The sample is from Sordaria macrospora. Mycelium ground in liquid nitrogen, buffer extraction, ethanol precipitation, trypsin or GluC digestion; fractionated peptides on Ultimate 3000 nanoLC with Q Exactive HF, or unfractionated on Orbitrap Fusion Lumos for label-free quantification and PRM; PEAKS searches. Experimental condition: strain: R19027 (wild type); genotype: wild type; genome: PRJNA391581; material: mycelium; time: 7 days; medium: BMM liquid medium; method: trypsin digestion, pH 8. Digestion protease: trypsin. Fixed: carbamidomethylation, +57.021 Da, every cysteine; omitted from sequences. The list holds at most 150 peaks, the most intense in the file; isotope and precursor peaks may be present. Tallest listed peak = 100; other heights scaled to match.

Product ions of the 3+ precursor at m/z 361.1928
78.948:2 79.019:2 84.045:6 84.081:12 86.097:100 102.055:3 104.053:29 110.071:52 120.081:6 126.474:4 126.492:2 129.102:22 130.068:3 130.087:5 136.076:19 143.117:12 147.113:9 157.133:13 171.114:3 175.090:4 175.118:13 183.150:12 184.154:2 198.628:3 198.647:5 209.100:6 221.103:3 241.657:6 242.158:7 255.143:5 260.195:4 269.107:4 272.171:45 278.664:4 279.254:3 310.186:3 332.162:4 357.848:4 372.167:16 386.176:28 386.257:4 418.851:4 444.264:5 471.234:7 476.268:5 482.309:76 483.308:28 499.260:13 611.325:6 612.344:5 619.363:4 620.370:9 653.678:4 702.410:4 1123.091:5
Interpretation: M[Oxidation]AIMHPLPR
Confidence: 0.85
Competing matches: MAIM[Oxidation]HPLPR [0.10]
Same sequence; the site is what is uncertain.
Modified residues: oxidation on M1 | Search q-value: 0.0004 | Protein: Pyrimidine-specific carbamoyl phosphate synthase-aspartate carbamoyl transferase (SMACR_00930, A0A8S8ZWV7) | Protein positions: 1787-1795 | Precursor neutral mass: 1080.557 Da | Order not fixed by the main ion series: M1-I3, P6-L7
Annotation (best match): 86.097 imm(L/I), 482.309 y4, 110.071 imm(H), 272.171 y2, 104.053 imm(M), 483.308 y4 13C, 175.118 y1, 241.657 y4(2+), 255.143 y2-NH3, 332.162 b3, 269.107 internal MH, 619.363 y5, 310.186 y5(2+)